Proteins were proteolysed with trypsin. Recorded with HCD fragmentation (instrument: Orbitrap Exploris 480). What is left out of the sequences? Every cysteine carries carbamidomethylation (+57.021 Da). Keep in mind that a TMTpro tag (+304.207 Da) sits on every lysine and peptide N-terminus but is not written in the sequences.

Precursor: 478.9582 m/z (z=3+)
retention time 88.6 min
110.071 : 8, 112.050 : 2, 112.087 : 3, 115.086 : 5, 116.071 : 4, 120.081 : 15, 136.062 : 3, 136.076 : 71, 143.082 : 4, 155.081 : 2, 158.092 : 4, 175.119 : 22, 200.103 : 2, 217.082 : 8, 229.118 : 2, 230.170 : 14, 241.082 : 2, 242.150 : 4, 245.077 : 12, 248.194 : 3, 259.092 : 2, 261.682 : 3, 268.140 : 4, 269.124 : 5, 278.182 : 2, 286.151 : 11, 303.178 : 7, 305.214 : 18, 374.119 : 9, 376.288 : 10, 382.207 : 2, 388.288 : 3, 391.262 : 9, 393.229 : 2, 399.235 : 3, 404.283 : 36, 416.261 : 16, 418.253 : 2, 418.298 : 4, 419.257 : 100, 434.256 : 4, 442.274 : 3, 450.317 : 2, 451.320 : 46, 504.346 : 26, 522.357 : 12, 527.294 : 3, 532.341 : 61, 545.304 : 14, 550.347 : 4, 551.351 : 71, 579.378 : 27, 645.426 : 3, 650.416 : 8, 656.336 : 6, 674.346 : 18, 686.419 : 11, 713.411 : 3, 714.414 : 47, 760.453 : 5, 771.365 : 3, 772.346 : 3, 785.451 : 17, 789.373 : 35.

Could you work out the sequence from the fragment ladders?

The uncharged mass of the precursor at m/z 478.9582 (3+) is 1433.853 Da.

Reading the y ions from the C-terminus, with water plus a proton (19.018) as the start:
y1 451.320: +432.302 = K(+304.21)
y2 522.357: +71.037 = A
y3 579.378: +57.021 = G
y4 650.416: +71.038 = A
Mass difference, last y ion to MH+: 784.44 = residues left unassigned

With a proton (1.007) as the starting point, the b ladder from the N-terminus reads:
b1 404.283: +403.276 = V with the terminal +304.21
b2 551.351: +147.068 = F
b3 714.414: +163.063 = Y
b4 785.451: +71.037 = A

For the matched peptide, VFYAAGAK, the calculated mass is 1433.853 Da.

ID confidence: 99%
Interpreted peaks:
internal AA-CO	115.086
immonium F	120.081
immonium Y	136.076
internal AA	143.082
internal AAG	200.103
y2^2	261.682
tag ion	305.214
a1	376.288
b1	404.283
y1	451.320
y2-H2O	504.346
y2	522.357
b2	551.351
y3	579.378
y4	650.416
a3	686.419
b3	714.414
b4	785.451
Further peaks fit a co-eluting peptide: NLLDEELQR (3+), giving y1 175.119, y2 303.178, y3 416.261, b2 532.341, y4 545.304, b3 645.426, y5 674.346, b4 760.453, y6 789.373